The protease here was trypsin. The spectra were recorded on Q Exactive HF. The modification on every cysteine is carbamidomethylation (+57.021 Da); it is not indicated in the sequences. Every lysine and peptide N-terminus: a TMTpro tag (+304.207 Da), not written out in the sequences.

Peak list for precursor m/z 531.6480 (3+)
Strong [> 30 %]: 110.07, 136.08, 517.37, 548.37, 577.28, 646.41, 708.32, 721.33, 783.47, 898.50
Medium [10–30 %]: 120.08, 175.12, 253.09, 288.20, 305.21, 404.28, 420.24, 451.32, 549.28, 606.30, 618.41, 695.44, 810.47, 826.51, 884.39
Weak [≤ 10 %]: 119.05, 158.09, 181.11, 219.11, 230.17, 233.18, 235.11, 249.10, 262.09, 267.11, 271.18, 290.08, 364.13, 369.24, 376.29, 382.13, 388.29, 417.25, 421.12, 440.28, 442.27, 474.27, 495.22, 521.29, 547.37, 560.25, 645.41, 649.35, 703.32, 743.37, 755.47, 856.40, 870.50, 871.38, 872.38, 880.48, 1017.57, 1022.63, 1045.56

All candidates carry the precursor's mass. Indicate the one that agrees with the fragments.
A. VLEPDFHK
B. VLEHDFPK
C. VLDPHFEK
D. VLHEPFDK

The answer is VLEHDFPK, option B. The matched b and y ions number 5 for A, 11 for B, 3 for C and 5 for D.

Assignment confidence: confident
Interpreted peaks:
- 110.07: immonium H
- 120.08: immonium F
- 249.10: EH-H2O internal
- 253.09: HD internal
- 267.11: EH internal
- 305.21: tag ion
- 364.13: EHD-H2O internal
- 376.29: a1
- 382.13: EHD internal
- 404.28: b1
- 451.32: y1
- 474.27: y5++
- 495.22: LEHD internal
- 517.37: b2
- 548.37: y2
- 618.41: a3
- 646.41: b3
- 695.44: y3
- 755.47: a4
- 783.47: b4
- 810.47: y4
- 870.50: a5
- 880.48: b5-H2O
- 898.50: b5
- 1017.57: a6
- 1045.56: b6